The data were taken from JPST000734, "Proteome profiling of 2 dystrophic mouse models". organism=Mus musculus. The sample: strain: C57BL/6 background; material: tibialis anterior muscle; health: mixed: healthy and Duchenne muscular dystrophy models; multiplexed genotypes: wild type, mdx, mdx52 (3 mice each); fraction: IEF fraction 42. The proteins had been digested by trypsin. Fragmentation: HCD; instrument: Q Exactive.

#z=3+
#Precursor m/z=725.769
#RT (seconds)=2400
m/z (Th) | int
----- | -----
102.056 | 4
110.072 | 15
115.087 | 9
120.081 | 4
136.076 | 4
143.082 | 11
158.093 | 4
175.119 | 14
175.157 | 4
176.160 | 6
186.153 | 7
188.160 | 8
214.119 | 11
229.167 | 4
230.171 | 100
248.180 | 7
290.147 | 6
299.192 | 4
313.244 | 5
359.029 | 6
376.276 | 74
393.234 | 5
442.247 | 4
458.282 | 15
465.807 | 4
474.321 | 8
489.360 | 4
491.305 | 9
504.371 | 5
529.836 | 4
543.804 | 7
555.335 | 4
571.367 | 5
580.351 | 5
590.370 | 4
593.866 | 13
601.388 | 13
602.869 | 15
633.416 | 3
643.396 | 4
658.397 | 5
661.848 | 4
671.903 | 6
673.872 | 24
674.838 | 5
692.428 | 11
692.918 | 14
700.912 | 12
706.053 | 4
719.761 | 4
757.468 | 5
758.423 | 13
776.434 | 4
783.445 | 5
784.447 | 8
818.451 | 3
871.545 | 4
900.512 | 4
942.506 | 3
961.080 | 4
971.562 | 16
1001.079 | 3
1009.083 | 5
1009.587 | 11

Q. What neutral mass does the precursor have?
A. 2174.285 Da, i.e. (m/z − 1.00728) × 3.

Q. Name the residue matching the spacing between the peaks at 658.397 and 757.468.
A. The two peaks differ by 99.071; this matches valine (V), residue mass 99.068.

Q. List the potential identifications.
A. [TMT6plex]-K[Succinyl]LSVVDQEK[TMT6plex]VDK[TMT6plex]
Conf.: 0.90
Not ruled out: none close

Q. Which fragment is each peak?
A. {"102.056": "immonium E", "230.171": "cleaved tag", "376.276": "y1+", "458.282": "b1+", "465.807": "y4-NH3++", "474.321": "y4++", "491.305": "y2+", "529.836": "y5-H2O++", "571.367": "b2+", "590.370": "y3+", "593.866": "y6-H2O++", "602.869": "y6++", "658.397": "b3+", "700.912": "y8-H2O++", "719.761": "precursor-H2O+++", "757.468": "b4+", "900.512": "b11++", "971.562": "b6+"}

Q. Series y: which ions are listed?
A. y1, y2, y3, y4 and y6.